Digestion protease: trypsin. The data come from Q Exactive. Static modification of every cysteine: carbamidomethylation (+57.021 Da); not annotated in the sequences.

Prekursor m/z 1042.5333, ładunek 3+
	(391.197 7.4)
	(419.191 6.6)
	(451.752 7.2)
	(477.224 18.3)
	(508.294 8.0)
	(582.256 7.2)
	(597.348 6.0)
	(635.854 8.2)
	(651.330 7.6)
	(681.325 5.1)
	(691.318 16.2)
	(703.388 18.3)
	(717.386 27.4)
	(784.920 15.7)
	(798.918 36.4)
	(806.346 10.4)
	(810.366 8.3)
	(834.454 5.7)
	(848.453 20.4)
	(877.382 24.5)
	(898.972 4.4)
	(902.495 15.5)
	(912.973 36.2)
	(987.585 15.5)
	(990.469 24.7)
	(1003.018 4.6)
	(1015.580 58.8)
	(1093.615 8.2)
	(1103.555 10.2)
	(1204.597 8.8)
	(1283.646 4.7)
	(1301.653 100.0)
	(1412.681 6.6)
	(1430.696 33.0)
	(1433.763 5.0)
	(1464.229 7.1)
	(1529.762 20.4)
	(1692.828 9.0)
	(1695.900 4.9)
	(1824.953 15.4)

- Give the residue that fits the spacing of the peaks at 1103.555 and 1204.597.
  The two peaks differ by 101.042; this matches threonine (T), residue mass 101.048.

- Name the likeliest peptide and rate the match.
  VVAGGGRPAHLPTGYYVEPTLLADVDNGMR
ID confidence: confident, 99%
Alternatives: none

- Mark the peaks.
  1301.653 is y12; 1015.580 is b11; 798.918 is b16 2+; 912.973 is b18 2+; 1430.696 is y13; 717.386 is b15 2+; 990.469 is y9; 877.382 is y8; 1529.762 is y14; 848.453 is b17 2+; 477.224 is y4; 691.318 is y6; 902.495 is b10; 987.585 is a11; 1824.953 is b18; 806.346 is y7; 1103.555 is y10; 1692.828 is y15; 1204.597 is y11; 635.854 is b14 2+; 508.294 is b11 2+; 651.330 is y12 2+; 451.752 is b10 2+; 582.256 is int PTGYY; 1464.229 is y28 2+; 1412.681 is y13-H2O; 419.191 is int PTGY; 597.348 is b7; 681.325 is int PTGYYV; 1433.763 is b15; 1695.900 is b17; 1283.646 is y12-H2O; 1003.018 is b20-H2O 2+

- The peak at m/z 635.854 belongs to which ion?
  The ion b14 2+ accounts for m/z 635.854: the first 14 residues (VVAGGGRPAHLPTG), charge 2+.

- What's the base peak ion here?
  m/z 1301.653 corresponds to y12, i.e. the last 12 residues (PTLLADVDNGMR), charge 1+.

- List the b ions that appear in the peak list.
  b7, b10, b11, b14, b15, b16, b17 and b18.